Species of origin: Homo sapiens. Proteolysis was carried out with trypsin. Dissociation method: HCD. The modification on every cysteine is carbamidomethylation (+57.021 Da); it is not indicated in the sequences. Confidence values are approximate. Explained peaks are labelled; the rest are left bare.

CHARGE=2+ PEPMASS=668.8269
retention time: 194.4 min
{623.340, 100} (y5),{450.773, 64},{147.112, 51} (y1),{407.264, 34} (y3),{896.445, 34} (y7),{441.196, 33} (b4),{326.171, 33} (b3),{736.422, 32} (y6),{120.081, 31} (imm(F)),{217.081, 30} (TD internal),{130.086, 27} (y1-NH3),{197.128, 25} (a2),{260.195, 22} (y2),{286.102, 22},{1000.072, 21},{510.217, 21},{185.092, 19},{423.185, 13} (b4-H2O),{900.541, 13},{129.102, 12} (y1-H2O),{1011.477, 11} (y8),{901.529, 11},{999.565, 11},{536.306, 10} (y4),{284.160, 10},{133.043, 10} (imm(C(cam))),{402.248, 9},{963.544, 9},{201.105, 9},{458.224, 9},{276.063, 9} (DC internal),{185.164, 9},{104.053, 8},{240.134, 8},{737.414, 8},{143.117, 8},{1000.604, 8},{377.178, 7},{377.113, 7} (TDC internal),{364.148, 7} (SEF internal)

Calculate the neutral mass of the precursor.
Neutral mass: 1335.639 Da; formula: (m/z − 1.00728) × 2.

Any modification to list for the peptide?
Yes, record cyclisation to pyroglutamate on the N-terminus.

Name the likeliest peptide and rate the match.
(-17.03)-QLTDCISEFLK
Certainty: 0.99

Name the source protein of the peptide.
Ubiquitin carboxyl-terminal hydrolase 48 (USP48, Q86UV5), residues 248 to 258.